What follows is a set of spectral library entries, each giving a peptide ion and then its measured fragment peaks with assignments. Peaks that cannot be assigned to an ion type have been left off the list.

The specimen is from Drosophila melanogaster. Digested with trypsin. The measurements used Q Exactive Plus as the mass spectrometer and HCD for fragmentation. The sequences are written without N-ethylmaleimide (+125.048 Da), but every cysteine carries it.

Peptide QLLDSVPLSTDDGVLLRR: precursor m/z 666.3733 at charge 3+
mz:169.134 int:4 (internal-VP-CO)
mz:171.077 int:3 (internal-ST-H2O)
mz:175.119 int:12 (y1)
mz:189.087 int:8 (internal-ST)
mz:197.129 int:15 (internal-VP)
mz:201.124 int:4 (internal-LS)
mz:213.160 int:4 (internal-VL)
mz:214.155 int:21 (a2)
mz:224.139 int:12 (b2-H2O)
mz:225.124 int:5 (b2-NH3)
mz:229.119 int:4 (internal-LD)
mz:242.150 int:11 (b2)
mz:284.161 int:11 (internal-SVP)
mz:298.140 int:5 (internal-LDS-H2O)
mz:316.150 int:5 (internal-LDS)
mz:337.224 int:3 (b3-H2O)
mz:338.208 int:10 (b3-NH3)
mz:355.234 int:4 (b3)
mz:357.242 int:15 (y6++)
mz:414.756 int:9 (y7++)
mz:452.251 int:5 (b4-H2O)
mz:453.233 int:7 (b4-NH3)
mz:514.255 int:20 (internal-PLSTD)
mz:540.265 int:5 (b5-NH3)
mz:566.311 int:5 (y10++)
mz:629.278 int:8 (internal-PLSTDD)
mz:638.351 int:4 (b6-H2O)
mz:660.369 int:47 (precursor-H2O+++)
mz:662.373 int:8 (y12-H2O++)
mz:671.378 int:100 (y12++)
mz:713.478 int:15 (y6)
mz:720.912 int:11 (y13++)
mz:764.429 int:40 (y14++)
mz:813.436 int:4 (y15-NH3++)
mz:821.942 int:45 (y15++)
mz:869.478 int:3 (y16-H2O++)
mz:878.484 int:53 (y16++)
mz:935.024 int:6 (y17++)
Confidence in the match: high

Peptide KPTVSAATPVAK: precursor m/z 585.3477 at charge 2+
mz:84.081 int:85 (K-NH3 immonium)
mz:101.108 int:11 (a1)
mz:129.102 int:70 (y1-H2O)
mz:130.086 int:11 (y1-NH3)
mz:147.113 int:28 (y1)
mz:200.139 int:8 (y2-H2O)
mz:201.123 int:100 (y2-NH3)
mz:209.128 int:4 (b2-NH3)
mz:218.150 int:32 (y2)
mz:226.155 int:40 (b2)
mz:268.166 int:5 (internal-PVA)
mz:280.166 int:7 (internal-PTV-H2O)
mz:298.176 int:5 (internal-PTV)
mz:369.711 int:4 (b8-H2O++)
mz:414.271 int:27 (y4)
mz:418.238 int:10 (b9-H2O++)
mz:426.273 int:8 (b4)
mz:512.295 int:6 (b11++)
mz:515.319 int:8 (y5)
mz:521.305 int:34 (y11++)
mz:576.344 int:66 (precursor-H2O++)
mz:657.395 int:7 (y7)
mz:738.416 int:8 (b8-H2O)
mz:744.426 int:29 (y8)
mz:756.425 int:18 (b8)
mz:843.492 int:20 (y9)
mz:926.538 int:5 (y10-H2O)
mz:944.543 int:32 (y10)
mz:952.548 int:15 (b10)
mz:1023.586 int:10 (b11)
mz:1041.592 int:39 (y11)
Confidence in the match: high

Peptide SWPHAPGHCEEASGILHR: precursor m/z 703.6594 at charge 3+
mz:155.082 int:4 (internal-PG)
mz:175.119 int:16 (y1)
mz:207.124 int:5 (internal-PH-CO)
mz:209.104 int:6 (internal-HA)
mz:235.119 int:46 (internal-PH)
mz:246.124 int:34 (a2)
mz:274.119 int:23 (b2)
mz:306.156 int:12 (internal-PHA)
mz:312.177 int:4 (y2)
mz:425.263 int:7 (y3)
mz:579.266 int:6 (b5)
mz:580.275 int:18 (y15+++)
mz:595.368 int:11 (y5)
mz:612.626 int:100 (y16+++)
mz:620.294 int:5 (y10++)
mz:678.772 int:5 (b11++)
mz:682.400 int:18 (y6)
mz:688.824 int:6 (y11++)
mz:717.333 int:6 (y12++)
mz:753.437 int:17 (y7)
mz:756.851 int:5 (y13-H2O++)
mz:765.860 int:48 (y13++)
mz:792.375 int:4 (y14-H2O++)
mz:801.378 int:50 (y14++)
mz:869.909 int:19 (y15++)
mz:882.479 int:10 (y8)
mz:918.434 int:51 (y16++)
mz:1011.522 int:9 (y9)
mz:1239.578 int:11 (y10)
mz:1530.714 int:14 (y13)
Confidence in the match: high

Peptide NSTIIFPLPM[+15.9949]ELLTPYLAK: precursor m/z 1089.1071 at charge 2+
mz:183.149 int:5 (internal-PL-CO)
mz:187.144 int:5 (internal-TI-CO)
mz:199.181 int:5 (internal-II-CO)
mz:202.082 int:20 (b2)
mz:211.144 int:5 (internal-PL)
mz:215.139 int:7 (internal-TI)
mz:218.150 int:6 (y2)
mz:227.176 int:7 (internal-II)
mz:275.135 int:6 (a3)
mz:284.160 int:7 (internal-STI-H2O)
mz:285.120 int:56 (b3-H2O)
mz:302.171 int:5 (internal-STI)
mz:303.130 int:21 (b3)
mz:328.223 int:6 (internal-TII)
mz:358.213 int:5 (internal-IFP)
mz:398.204 int:79 (b4-H2O)
mz:399.187 int:5 (b4-NH3)
mz:416.214 int:51 (b4)
mz:487.222 int:4 (internal-LPM[+15.9949]E)
mz:501.304 int:8 (a5)
mz:511.288 int:14 (b5-H2O)
mz:512.268 int:5 (b5-NH3)
mz:529.299 int:27 (b5)
mz:591.351 int:34 (y5)
mz:600.307 int:5 (internal-PM[+15.9949]ELL)
mz:646.353 int:24 (y11++)
mz:658.357 int:10 (b6-H2O)
mz:659.342 int:6 (b6-NH3)
mz:676.367 int:9 (b6)
mz:692.398 int:14 (y6)
mz:751.421 int:10 (y13++)
mz:805.481 int:7 (y7)
mz:824.956 int:22 (y14++)
mz:918.570 int:4 (y8)
mz:1227.702 int:17 (y11-CH4SO)
mz:1291.701 int:37 (y11)
mz:1404.789 int:5 (y12)
mz:1437.836 int:49 (y13-CH4SO)
mz:1501.835 int:100 (y13)
mz:1584.907 int:21 (y14-CH4SO)
mz:1648.904 int:43 (y14)
mz:1697.993 int:8 (y15-CH4SO)
mz:1761.990 int:16 (y15)
Confidence in the match: fairly high

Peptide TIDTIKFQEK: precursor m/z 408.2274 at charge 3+
mz:86.097 int:100 (L/I immonium)
mz:101.071 int:12 (Q immonium)
mz:102.055 int:4 (E immonium)
mz:120.081 int:17 (F immonium)
mz:129.102 int:35 (y1-H2O)
mz:130.087 int:10 (y1-NH3)
mz:147.113 int:19 (y1)
mz:187.144 int:84 (a2)
mz:189.087 int:6 (internal-DT-CO)
mz:197.129 int:3 (b2-H2O)
mz:201.124 int:4 (internal-ID-CO)
mz:215.139 int:12 (b2)
mz:217.082 int:4 (internal-DT)
mz:229.118 int:14 (internal-ID)
mz:258.145 int:3 (y2-H2O)
mz:276.155 int:4 (y2)
mz:312.156 int:3 (b3-H2O)
mz:330.166 int:3 (b3)
mz:396.734 int:5 (y6++)
mz:447.259 int:10 (y7++)
mz:495.767 int:8 (y8-H2O++)
mz:504.772 int:53 (y8++)
mz:551.283 int:14 (y4)
mz:561.314 int:12 (y9++)
mz:679.378 int:16 (y5)
mz:792.463 int:7 (y6)
Confidence in the match: high